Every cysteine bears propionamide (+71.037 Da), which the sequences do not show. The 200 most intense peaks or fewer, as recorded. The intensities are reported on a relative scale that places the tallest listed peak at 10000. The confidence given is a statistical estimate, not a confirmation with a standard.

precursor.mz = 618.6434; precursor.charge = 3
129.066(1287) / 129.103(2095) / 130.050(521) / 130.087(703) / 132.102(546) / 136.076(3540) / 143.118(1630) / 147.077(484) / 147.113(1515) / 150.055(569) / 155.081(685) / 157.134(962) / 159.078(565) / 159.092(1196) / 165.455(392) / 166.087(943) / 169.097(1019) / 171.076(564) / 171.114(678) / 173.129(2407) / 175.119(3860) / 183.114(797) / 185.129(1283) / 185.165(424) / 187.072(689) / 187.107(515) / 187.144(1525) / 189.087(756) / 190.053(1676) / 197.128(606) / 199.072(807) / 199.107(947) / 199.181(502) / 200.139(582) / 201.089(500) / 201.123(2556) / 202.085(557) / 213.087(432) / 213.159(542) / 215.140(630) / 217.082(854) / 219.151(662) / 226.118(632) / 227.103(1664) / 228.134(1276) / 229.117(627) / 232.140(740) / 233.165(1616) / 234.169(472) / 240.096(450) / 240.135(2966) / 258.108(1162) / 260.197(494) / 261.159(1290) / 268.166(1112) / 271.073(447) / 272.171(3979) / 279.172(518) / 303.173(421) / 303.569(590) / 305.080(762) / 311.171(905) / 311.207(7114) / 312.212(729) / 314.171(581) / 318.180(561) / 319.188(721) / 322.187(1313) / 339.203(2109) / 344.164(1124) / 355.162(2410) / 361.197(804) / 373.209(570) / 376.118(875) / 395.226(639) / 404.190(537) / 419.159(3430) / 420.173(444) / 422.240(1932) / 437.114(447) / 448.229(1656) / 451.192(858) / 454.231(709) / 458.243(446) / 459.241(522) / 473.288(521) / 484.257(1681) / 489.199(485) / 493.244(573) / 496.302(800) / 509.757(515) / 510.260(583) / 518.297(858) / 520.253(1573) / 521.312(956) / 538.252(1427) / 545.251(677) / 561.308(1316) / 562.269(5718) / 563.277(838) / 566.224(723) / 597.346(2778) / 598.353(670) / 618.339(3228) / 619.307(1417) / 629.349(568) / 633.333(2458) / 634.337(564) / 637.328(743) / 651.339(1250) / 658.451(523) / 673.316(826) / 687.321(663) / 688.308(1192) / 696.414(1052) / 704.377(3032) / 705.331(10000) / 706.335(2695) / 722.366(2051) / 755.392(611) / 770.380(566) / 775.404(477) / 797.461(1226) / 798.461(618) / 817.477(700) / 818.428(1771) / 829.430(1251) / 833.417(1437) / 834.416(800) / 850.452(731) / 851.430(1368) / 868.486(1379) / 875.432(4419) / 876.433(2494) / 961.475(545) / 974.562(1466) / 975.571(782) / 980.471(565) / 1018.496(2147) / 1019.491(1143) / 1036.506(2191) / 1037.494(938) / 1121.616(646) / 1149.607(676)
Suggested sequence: ESLAHLAEQGLE(me)NSWR (confidence 90%)
Chemical formula: C80H124N24O27
Calculated monoisotopic mass: 1852.9068 Da
Error: +0.9 ppm
Explained intensity: 36%
Bonds covered: 11 of 15
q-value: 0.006
Protein match: Alanine--glyoxylate aminotransferase (AGXT, A7MBF1)
Organism: Bos taurus
Observed mass: 1852.908 Da
Order not fixed by the main ion series: E1-S2, L3-H5, A7-E8
What each peak is: 175.12 [y1], 361.20 [y2], 448.23 [y3], 562.27 [y4], 705.33 [y5], 818.43 [y6], 875.43 [y7], 217.08 [b2], 538.25 [b5], 651.34 [b6], 851.43 [b8], 1036.51 [b10], 1149.61 [b11], 545.25 [y4-NH3], 687.32 [y5-H2O], 688.31 [y5-NH3], 344.16 [y5-H2O^2+], 493.24 [y8-H2O^2+], 199.07 [b2-H2O], 520.25 [b5-H2O], 633.33 [b6-H2O], 704.38 [b7-H2O], 833.42 [b8-H2O], 961.48 [b9-H2O], 1018.50 [b10-H2O], 509.76 [b10-H2O^2+], 189.09 [a2], 314.17 [int LAE], 322.19 [int LAH], 159.09 [W immonium], 510.26 [b10-H2O^2+ M+1], 563.28 [y4 M+1], 634.34 [b6-H2O M+1], 706.34 [y5 M+1], 834.42 [b8-H2O M+1], 876.43 [y7 M+1], 1019.49 [b10-H2O M+1]

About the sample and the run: The origin of the sample is Bos taurus. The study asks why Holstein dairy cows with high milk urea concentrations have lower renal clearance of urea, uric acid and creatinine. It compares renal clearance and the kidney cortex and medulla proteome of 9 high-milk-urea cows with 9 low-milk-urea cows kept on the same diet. The sample: strain: German Holstein; material: kidney cortex and medulla; medium: total mixed ration, 15% crude protein. Digestion protease: trypsin. Mass spectrometer used: Q Exactive HF.